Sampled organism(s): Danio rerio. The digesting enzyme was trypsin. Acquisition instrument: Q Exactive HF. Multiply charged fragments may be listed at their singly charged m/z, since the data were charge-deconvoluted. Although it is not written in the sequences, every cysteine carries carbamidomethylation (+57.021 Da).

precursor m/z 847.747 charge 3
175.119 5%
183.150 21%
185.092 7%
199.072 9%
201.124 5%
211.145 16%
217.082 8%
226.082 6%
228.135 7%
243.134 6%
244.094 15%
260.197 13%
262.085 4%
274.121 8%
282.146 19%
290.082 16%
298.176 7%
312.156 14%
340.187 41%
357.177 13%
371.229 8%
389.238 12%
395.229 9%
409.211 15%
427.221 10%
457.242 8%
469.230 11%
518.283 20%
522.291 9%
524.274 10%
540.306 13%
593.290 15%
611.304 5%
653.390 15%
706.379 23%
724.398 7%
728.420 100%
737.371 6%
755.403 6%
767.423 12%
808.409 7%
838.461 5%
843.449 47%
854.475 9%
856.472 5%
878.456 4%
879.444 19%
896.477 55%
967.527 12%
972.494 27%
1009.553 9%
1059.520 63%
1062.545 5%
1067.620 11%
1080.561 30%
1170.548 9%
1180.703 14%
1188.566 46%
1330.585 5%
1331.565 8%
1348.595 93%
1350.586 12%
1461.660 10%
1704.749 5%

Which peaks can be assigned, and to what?
- 260.197: y2+ +LK
- 389.238: y3+ +E
- 518.283: y4+ +E
- 728.420: y6+ +PI
- 843.449: y7+ +D
- 972.494: y8+ +E
- 1059.520: y9+ +S
- 1188.566: y10+ +E
- 1348.595: y11+ +C
- 1461.660: y12+ +I
- 1704.749: y14+ +NE
- 185.092: b2+ +(ac)-AA
- 282.146: b3+ +P
- 395.229: b4+ +I
- 524.274: b5+ +E
- 611.304: b6+ +S
- 724.398: b7+ +L
- 1080.561: b10+ +LNE
- 371.229: y3-H2O+
- 1170.548: y10-H2O+
- 1330.585: y11-H2O+
- 1331.565: y11-NH3+
- 593.290: b6-H2O+
- 706.379: b7-H2O+
- 1062.545: b10-H2O+
- 183.150: internal-PI-CO
- 199.072: internal-ES-H2O
- 201.124: internal-SL
- 211.145: internal-PI
- 217.082: internal-ES
- 226.082: internal-NE-H2O
- 228.135: internal-LN
- 243.134: internal-IE
- 244.094: internal-NE
- 262.085: internal-CE-CO
- 274.121: internal-IC
- 290.082: internal-CE
- 340.187: internal-PIE
- 357.177: internal-LNE
- 427.221: internal-PIES
- 469.230: internal-PIEE
- 540.306: internal-PIESL
- 653.390: internal-PIESLL

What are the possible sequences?
(ac)-AAPIESLLNEICESEDPIEELK (near certain)

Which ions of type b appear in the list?
b2, b3, b4, b5, b6, b7 and b10.

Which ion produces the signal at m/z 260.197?
m/z 260.197 represents y2+, namely the last 2 residues (LK), charge 1+.

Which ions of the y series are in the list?
y2, y3, y4, y6, y7, y8, y9, y10, y11, y12 and y14.

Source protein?
26S proteasome non-ATPase regulatory subunit 5 (psmd5, F1QU35), residues 3 to 24.